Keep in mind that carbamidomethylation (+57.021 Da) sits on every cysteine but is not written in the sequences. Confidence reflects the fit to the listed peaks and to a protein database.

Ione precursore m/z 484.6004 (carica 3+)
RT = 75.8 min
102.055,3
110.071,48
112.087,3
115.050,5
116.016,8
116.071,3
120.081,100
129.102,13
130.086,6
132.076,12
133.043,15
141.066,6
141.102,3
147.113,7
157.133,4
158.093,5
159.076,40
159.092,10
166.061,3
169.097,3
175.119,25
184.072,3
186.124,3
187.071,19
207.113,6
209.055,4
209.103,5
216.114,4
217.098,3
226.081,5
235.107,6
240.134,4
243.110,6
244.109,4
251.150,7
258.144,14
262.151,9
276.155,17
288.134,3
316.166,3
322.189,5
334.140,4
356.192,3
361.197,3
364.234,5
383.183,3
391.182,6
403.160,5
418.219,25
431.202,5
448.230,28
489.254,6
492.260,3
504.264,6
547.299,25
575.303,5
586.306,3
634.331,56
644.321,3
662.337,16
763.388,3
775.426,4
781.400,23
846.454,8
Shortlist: {"NQLLHAISALDEK": "99%"}
Matched intensity: 26%; Backbone bonds with an ion: 11 of 12; Organism: Helicobacter pylori; Neutral mass: 1450.779 Da; Order not fixed by the main ion series: N1-Q2
Labelled peaks:
102.055,3 <E immonium>
110.071,48 <H immonium>
112.087,3 <none>
115.050,5 <none>
116.016,8 <none>
116.071,3 <none>
120.081,100 <none>
129.102,13 <y1-18>
130.086,6 <y1-17>
132.076,12 <none>
133.043,15 <none>
141.066,6 <none>
141.102,3 <none>
147.113,7 <y1>
157.133,4 <none>
158.093,5 <none>
159.076,40 <none>
159.092,10 <none>
166.061,3 <none>
169.097,3 <none>
175.119,25 <none>
184.072,3 <none>
186.124,3 <none>
187.071,19 <none>
207.113,6 <none>
209.055,4 <none>
209.103,5 <none>
216.114,4 <none>
217.098,3 <none>
226.081,5 <b2-17>
235.107,6 <none>
240.134,4 <none>
243.110,6 <b2>
244.109,4 <none>
251.150,7 <none>
258.144,14 <y2-18>
262.151,9 <none>
276.155,17 <y2>
288.134,3 <none>
316.166,3 <none>
322.189,5 <internal-LHA>
334.140,4 <none>
356.192,3 <b3>
361.197,3 <none>
364.234,5 <internal-LLH>
383.183,3 <none>
391.182,6 <y3>
403.160,5 <none>
418.219,25 <none>
431.202,5 <none>
448.230,28 <none>
489.254,6 <none>
492.260,3 <y9^2>
504.264,6 <y4>
547.299,25 <none>
575.303,5 <y5>
586.306,3 <none>
634.331,56 <none>
644.321,3 <y6-18>
662.337,16 <y6>
763.388,3 <none>
775.426,4 <y7>
781.400,23 <none>
846.454,8 <y8>
Probable second peptide in the scan: DAFSVWSR, 2+, precursor 484.24. Ions: y1 175.12, b2 187.07, y2 262.15, b3 334.14, y3 448.23, y4 547.30, y5 634.33, y6 781.40

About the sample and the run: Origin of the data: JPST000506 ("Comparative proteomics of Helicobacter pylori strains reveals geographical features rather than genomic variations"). Recorded for this sample: organism: Helicobacter pylori. Digested with trypsin.